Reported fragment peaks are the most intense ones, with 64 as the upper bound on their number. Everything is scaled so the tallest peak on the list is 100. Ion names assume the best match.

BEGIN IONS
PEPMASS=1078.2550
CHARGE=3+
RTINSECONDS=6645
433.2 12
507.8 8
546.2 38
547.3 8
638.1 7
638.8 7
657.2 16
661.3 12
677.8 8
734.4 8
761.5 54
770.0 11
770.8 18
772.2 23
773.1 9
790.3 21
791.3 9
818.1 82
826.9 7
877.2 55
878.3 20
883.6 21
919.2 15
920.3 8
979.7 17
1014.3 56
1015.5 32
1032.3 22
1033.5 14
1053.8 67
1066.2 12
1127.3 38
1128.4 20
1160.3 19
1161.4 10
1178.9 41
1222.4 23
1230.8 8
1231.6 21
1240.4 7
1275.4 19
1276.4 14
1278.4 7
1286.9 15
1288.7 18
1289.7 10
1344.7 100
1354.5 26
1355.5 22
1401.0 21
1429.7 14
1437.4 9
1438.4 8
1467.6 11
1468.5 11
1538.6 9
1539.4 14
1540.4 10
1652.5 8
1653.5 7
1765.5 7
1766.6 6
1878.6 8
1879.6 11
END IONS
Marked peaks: [(1344.7, "b21^2+"), (818.1, "b12-H2O^2+"), (1053.8, "b16^2+"), (1014.3, "y7"), (877.2, "y6"), (1178.9, "b18^2+"), (546.2, "y3"), (1127.3, "y8"), (1354.5, "y10"), (1355.5, "y10 M+1"), (1032.3, "b7"), (790.3, "y5"), (883.6, "b13^2+"), (1401.0, "b22^2+"), (1231.6, "y19^2+"), (878.3, "y6 M+1"), (1128.4, "y8 M+1"), (1275.4, "b9"), (1160.3, "b8"), (1288.7, "y20^2+"), (979.7, "y15^2+"), (657.2, "b4"), (1286.9, "b20^2+"), (919.2, "b6"), (1033.5, "b7 M+1"), (1276.4, "b9 M+1"), (1539.4, "b11"), (1429.7, "b23^2+"), (661.3, "y4"), (433.2, "y2"), (1468.5, "y11 M+1"), (1467.6, "y11"), (1879.6, "b14 M+1"), (1161.4, "b8 M+1"), (1540.4, "b11 M+1"), (791.3, "y5 M+1"), (507.8, "y7^2+"), (547.3, "y3 M+1"), (677.8, "y10^2+"), (1878.6, "b14"), (1652.5, "b12"), (920.3, "b6 M+1"), (1240.4, "y9"), (1765.5, "b13"), (638.1, "b9^2+"), (1653.5, "b12 M+1"), (826.9, "b12^2+"), (1766.6, "b13 M+1")]
Putative IDs:
  (+229.16)-LQADDFLQDYTLLINILHSEDLGK(+229.16) | near certain, 99%
PTMs: a TMT 6/10/11-plex tag on the N-terminus and a TMT 6/10/11-plex tag on K24; Precursor mass error: -0.0 ppm; Share of listed intensity explained: 81%; Cleavages seen: 19 of 23; Protein: SUMO-activating enzyme subunit 2 (Uba2, Q9Z1F9); Position in protein: 515-538; Protein's organism: Mus musculus; Precursor neutral mass: 3231.743 Da

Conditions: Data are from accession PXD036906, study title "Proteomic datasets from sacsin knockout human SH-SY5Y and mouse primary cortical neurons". Organism of origin: Mus musculus. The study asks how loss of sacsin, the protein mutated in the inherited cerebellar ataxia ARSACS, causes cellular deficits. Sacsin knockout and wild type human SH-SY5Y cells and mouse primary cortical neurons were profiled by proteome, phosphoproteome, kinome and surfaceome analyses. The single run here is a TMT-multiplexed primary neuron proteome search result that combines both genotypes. The peptides come from proteins digested with trypsin. Note that fragmentation was by CID. Expect fragment mass errors of up to 0.5 m/z.